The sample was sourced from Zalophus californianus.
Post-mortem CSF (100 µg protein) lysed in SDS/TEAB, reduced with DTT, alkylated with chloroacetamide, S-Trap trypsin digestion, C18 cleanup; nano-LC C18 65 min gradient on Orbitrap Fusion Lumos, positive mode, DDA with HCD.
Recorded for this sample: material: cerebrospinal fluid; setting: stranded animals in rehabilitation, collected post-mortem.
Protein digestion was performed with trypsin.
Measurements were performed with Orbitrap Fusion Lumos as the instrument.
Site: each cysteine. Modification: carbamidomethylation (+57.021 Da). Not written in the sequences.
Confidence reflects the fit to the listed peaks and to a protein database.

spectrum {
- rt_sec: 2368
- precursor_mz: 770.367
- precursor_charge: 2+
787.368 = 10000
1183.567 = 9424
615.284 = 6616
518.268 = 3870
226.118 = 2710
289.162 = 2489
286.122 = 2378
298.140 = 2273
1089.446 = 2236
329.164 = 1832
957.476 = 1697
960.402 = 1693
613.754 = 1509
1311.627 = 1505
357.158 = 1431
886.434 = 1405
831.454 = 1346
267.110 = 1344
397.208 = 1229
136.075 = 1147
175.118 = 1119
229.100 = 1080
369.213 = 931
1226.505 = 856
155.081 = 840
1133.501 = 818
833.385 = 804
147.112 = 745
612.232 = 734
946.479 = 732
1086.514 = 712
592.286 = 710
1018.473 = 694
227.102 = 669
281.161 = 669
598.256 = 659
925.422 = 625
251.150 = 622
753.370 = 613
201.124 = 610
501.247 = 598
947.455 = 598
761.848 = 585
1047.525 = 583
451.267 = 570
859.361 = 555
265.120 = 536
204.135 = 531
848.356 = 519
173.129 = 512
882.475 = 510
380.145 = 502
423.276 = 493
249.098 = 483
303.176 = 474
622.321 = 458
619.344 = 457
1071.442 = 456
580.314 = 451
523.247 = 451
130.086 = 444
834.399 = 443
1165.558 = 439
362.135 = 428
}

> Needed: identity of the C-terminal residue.
R, arginine.

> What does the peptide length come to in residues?
A total of 17 residues.

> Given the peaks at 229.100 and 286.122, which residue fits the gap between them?
The observed gap, 57.022, agrees with the residue mass of glycine (G), 57.021.

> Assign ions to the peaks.
155.081 (PG internal); 175.118 (y1); 226.118 (PGA internal); 227.102 (PE internal); 229.100 (b2); 286.122 (b3); 298.140 (APE internal); 329.164 (a4); 357.158 (b4); 397.208 (PEAV internal); 518.268 (y6); 523.247 (PGAPEA internal); 592.286 (y13++); 615.284 (y7-H2O); 761.848 (p-NH3++); 787.368 (y9); 886.434 (y10); 957.476 (y11); 1086.514 (y12); 1165.558 (y13-H2O); 1183.567 (y13); 1311.627 (y15)

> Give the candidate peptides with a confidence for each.
MPGAPEAVPGDGAGASR
Reliability: 99%
Also possible: none found
Looks chimeric with: YESLTDPSKLDSGK (2+, m/z 770.38): 147.112 (y1); 204.135 (y2); 380.145 (b3); 831.454 (y8); 946.479 (y9); 1047.525 (y10)